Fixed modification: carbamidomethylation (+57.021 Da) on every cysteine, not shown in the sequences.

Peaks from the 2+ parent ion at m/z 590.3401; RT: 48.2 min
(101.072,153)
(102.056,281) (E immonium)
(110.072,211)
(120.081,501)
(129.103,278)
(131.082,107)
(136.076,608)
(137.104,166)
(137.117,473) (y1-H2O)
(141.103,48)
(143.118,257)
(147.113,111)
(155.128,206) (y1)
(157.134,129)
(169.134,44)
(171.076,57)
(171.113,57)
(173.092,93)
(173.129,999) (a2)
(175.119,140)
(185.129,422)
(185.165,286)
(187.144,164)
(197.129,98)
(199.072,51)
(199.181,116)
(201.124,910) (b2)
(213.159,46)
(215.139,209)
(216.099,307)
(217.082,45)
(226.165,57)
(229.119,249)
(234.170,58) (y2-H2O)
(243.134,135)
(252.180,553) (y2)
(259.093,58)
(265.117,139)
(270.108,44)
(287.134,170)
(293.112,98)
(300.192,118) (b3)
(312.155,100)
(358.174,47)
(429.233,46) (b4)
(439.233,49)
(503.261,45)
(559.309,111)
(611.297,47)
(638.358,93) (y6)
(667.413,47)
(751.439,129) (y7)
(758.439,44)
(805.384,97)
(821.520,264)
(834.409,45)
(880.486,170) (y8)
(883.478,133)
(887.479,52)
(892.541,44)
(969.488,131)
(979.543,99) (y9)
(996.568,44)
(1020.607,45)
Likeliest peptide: SLVEIADTVPK[+8.0142]
Assignment confidence: very strong
Modifications: a heavy SILAC label on K11 | Molecular formula: C46[13C]6H90N10[15N]2O18 | Calculated monoisotopic mass: 1178.6638 Da | Precursor error: +1.6 ppm | Intensity explained: 37% | Bond coverage: 6 of 10 | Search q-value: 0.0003 | Measured neutral mass: 1178.666 Da | Order taken from the database: S1-L2, A6-V9

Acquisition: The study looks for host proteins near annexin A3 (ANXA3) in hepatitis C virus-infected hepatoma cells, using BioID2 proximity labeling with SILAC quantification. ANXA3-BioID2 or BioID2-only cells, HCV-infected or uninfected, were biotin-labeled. Experimental condition: organism: Homo sapiens; hepatitis C virus; strain: Huh7.5; material: cell lysate streptavidin pull-down; extract: biotinylated proteins, streptavidin enrichment, in-gel trypsin digest. Digestion: trypsin. The peptide ions were fragmented by HCD; the mass spectrometer was Q Exactive.